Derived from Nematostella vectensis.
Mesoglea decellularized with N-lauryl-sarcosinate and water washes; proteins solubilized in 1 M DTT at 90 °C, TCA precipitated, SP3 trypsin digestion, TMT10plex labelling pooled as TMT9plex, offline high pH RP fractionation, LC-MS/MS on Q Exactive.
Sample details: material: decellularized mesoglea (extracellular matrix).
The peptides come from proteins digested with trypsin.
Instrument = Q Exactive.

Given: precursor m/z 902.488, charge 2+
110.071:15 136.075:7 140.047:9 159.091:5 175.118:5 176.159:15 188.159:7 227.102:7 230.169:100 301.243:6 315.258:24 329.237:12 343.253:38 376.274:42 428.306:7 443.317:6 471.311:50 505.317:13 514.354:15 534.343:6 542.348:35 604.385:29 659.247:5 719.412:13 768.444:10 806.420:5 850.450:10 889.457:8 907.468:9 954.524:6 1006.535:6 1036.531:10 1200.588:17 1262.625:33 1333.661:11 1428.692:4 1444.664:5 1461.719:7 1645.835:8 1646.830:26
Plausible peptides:
- [+229.1629]-IQAPEWMDVEK[+229.1629] - 0.99
Matched intensity: 76%
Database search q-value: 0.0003
Protein: DNA replication complex GINS protein PSF2 (NEMVEDRAFT_v1g173306, A7SQT9)
Measured neutral mass: 1802.961 Da
Order not fixed by the main ion series: P4-E5
Identified fragments: 376.274 -> y1; 505.317 -> y2; 604.385 -> y3; 719.412 -> y4; 850.450 -> y5; 1036.531 -> y6; 1262.625 -> y8; 1333.661 -> y9; 1461.719 -> y10; 343.253 -> b1; 471.311 -> b2; 542.348 -> b3; 768.444 -> b5; 954.524 -> b6; 1200.588 -> b8; 1428.692 -> b10; 315.258 -> a1; 443.317 -> a2; 514.354 -> a3; 227.102 -> PE internal; 659.247 -> PEWMD internal; 159.091 -> immonium W; 230.169 -> cleaved tag